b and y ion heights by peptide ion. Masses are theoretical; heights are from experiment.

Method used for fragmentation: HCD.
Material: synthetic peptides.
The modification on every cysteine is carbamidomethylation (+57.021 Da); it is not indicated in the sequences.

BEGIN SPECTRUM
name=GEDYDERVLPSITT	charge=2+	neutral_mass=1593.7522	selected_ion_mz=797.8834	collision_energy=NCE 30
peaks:
120.066   9 <y1> / 187.071   7 <b2> / 221.113   42 <y2> / 302.098   8 <b3> / 334.197   3 <y3> / 482.704   3 <b8^2+> / 518.282   45 <y5> / 539.246   7 <b9^2+> /
587.772   8 <b10^2+> / 631.288   11 <b11^2+> / 687.830   5 <b12^2+> / 738.354   6 <b13^2+> / 865.332   9 <b7> / 886.536   2 <y8> / 964.401   18 <b8> / 1015.578   3 <y9> /
1077.485   100 <b9> / 1130.605   5 <y10> / 1261.570   26 <b11> / 1293.668   3 <y11> / 1374.654   30 <b12> / 1408.695   3 <y12>
END SPECTRUM

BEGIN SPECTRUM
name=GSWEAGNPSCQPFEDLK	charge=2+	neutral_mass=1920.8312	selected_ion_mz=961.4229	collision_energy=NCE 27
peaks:
147.113   4 <y1> / 260.197   7 <y2> / 331.140   5 <b3> / 375.224   7 <y3> / 460.183   7 <b4> / 504.266   4 <y4> / 531.220   5 <b5> / 588.241   3 <b6> /
610.784   9 <y10^2+> / 651.335   2 <y5> / 702.284   7 <b7> / 731.835   1 <y13^2+> / 748.388   41 <y6> / 796.357   2 <y14^2+> / 799.337   1 <b8> / 876.446   4 <y7> /
889.396   3 <y15^2+> / 1036.477   7 <y8> / 1123.509   7 <y9> / 1174.458   4 <b11> / 1220.562   100 <y10> / 1334.604   10 <y11> / 1391.626   26 <y12> / 1462.663   15 <y13> /
1591.706   3 <y14>
END SPECTRUM

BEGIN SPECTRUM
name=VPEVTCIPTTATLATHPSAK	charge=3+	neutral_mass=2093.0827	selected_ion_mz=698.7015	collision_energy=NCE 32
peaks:
147.113   29 <y1> / 197.128   30 <b2> / 218.150   5 <y2> / 270.150   7 <y5^2+> / 305.182   6 <y3> / 326.171   50 <b3> / 402.235   63 <y4> / 412.735   8 <y8^2+> /
425.239   14 <b4> / 539.294   20 <y5> / 549.301   9 <y11^2+> / 640.341   52 <y6> / 648.351   43 <y13^2+> / 686.318   24 <b6> / 704.893   6 <y14^2+> / 711.378   100 <y7> /
799.402   70 <b7> / 824.462   51 <y8> / 835.433   5 <y16^2+> / 925.510   55 <y9> / 949.488   8 <y18^2+> / 996.547   37 <y10> / 1097.595   25 <y11> / 1198.643   8 <y12> /
1295.695   42 <y13>
END SPECTRUM

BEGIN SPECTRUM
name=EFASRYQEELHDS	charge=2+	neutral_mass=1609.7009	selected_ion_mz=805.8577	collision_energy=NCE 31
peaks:
221.077   3 <y2> / 277.118   5 <b2> / 348.155   3 <b3> / 358.136   88 <y3> / 471.220   18 <y4> / 506.230   3 <b8^2+> / 570.751   9 <b9^2+> / 591.289   6 <b5> /
600.262   8 <y5> / 627.293   2 <b10^2+> / 667.802   6 <y11^2+> / 695.823   38 <b11^2+> / 729.305   5 <y6> / 741.336   9 <y12^2+> / 753.336   72 <b12^2+> / 754.352   3 <b6> /
857.364   2 <y7> / 882.410   12 <b7> / 1011.453   20 <b8> / 1020.427   2 <y8> / 1140.496   71 <b9> / 1253.580   100 <b10> / 1263.560   2 <y10> / 1334.597   2 <y11>
END SPECTRUM

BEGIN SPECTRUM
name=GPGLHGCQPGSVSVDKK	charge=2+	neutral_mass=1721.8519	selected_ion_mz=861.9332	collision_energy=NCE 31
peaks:
147.113   9 <y1> / 212.103   5 <b3> / 275.208   73 <y2> / 390.235   35 <y3> / 462.246   61 <b5> / 519.267   8 <b6> / 576.335   31 <y5> / 675.404   8 <y6> /
679.298   6 <b7> / 699.843   100 <y13^2+> / 756.385   17 <y14^2+> / 784.896   30 <y15^2+> / 788.880   23 <b16^2+> / 807.357   75 <b8> / 833.422   17 <y16^2+> / 916.510   65 <y9> /
1048.463   8 <b11> / 1147.531   32 <b12> / 1204.599   9 <y11> / 1234.563   9 <b13> / 1261.620   81 <y12> / 1333.632   22 <b14> / 1398.679   23 <y13> / 1448.659   69 <b15>
END SPECTRUM

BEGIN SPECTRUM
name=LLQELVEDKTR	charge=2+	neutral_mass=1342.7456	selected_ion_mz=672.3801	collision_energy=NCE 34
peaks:
175.119   17 <y1> / 227.175   29 <b2> / 276.167   10 <y2> / 355.234   21 <b3> / 374.203   4 <y6^2+> / 404.262   45 <y3> / 430.745   7 <y7^2+> / 484.277   21 <b4> /
495.267   3 <y8^2+> / 519.289   30 <y4> / 559.296   41 <y9^2+> / 615.838   15 <y10^2+> / 648.331   61 <y5> / 747.400   89 <y6> / 860.484   84 <y7> / 989.526   100 <y8> /
1117.585   66 <y9> / 1230.669   8 <y10>
END SPECTRUM

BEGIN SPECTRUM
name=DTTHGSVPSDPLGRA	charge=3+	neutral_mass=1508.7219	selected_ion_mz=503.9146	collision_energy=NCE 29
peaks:
217.082   2 <b2> / 257.161   68 <y5^2+> / 300.125   27 <b6^2+> / 303.178   17 <y3> / 314.674   4 <y6^2+> / 349.659   1 <b7^2+> / 398.185   3 <b8^2+> / 406.717   37 <y8^2+> /
416.262   22 <y4> / 455.188   5 <b4> / 512.210   5 <b5> / 513.314   100 <y5> / 599.242   21 <b6> / 628.341   13 <y6> / 647.331   2 <y13^2+> / 698.310   48 <b7> /
715.373   15 <y7> / 812.426   7 <y8> / 882.395   2 <b9> / 997.422   10 <b10>
END SPECTRUM

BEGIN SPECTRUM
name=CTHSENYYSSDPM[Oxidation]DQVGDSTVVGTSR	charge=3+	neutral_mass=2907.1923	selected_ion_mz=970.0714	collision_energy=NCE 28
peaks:
175.119   7 <y1> / 262.151   3 <y2> / 363.199   3 <y3> / 399.145   3 <b3> / 420.220   28 <y4> / 486.177   3 <b4> / 519.289   25 <y5> / 615.219   4 <b5> /
618.357   11 <y6> / 719.405   7 <y7> / 729.262   11 <b6> / 782.867   32 <y15^2+> / 806.437   22 <y8> / 892.325   24 <b7> / 916.330   3 <b15^2+> / 921.464   13 <y9> /
965.865   3 <b16^2+> / 978.485   100 <y10> / 1055.389   24 <b8> / 1077.553   34 <y11> / 1142.421   8 <b9> / 1205.612   9 <y12> / 1320.639   12 <y13> / 1344.480   41 <b11> /
1564.727   4 <y15>
END SPECTRUM

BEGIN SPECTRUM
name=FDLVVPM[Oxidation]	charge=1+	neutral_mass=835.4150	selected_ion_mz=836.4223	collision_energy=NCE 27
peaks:
166.053   3 <y1> / 263.103   100 <b2> / 362.174   17 <y3> / 376.187   18 <b3> / 461.243   5 <y4> / 475.255   22 <b4> / 574.324   5 <b5>
END SPECTRUM